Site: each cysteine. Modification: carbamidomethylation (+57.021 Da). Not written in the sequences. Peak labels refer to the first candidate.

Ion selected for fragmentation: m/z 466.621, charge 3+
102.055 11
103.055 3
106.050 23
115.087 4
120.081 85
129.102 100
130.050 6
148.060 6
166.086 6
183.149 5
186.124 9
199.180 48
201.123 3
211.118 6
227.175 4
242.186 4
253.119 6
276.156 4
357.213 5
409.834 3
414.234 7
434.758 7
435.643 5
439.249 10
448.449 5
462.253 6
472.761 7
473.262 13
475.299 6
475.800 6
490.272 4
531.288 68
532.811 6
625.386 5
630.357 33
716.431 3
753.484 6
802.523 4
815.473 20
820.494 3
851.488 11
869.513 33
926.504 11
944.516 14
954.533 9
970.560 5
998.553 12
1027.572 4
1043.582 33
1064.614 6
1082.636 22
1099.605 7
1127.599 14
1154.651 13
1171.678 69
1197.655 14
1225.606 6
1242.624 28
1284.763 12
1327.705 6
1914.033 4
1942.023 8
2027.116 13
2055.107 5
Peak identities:
148.060	y1 +E
531.288	y5
630.357	y6 +V
815.473	y8 +GK
944.516	y9 +E
472.761	y9 2+
1043.582	y10 +V
1171.678	y11 +K
1284.763	y12 +I
227.175	b2 +LI
130.050	y1-H2O
926.504	y9-H2O
1154.651	y11-NH3
199.180	a2
357.213	int(KVE)
414.234	int(KVEG)
102.055	immonium E
Best match: LIKVEGKVGGRLE - high
Modifications: none
Molecular formula: C62H112N18O18
Intensity explained: 40%
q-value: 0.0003
Organism: Homo sapiens
Precursor neutral mass: 1396.841 Da

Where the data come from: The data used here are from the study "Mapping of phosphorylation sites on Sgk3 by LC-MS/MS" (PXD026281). Organism of origin: Homo sapiens. The sample: strain: HEK 293T cells (expression host); material: purified recombinant Sgk3 protein; extract: GluC digest. Proteolysis: Glu-C. Mass spectrometer used: Q Exactive. Charge deconvolution was applied to those fragments whose charge was readable.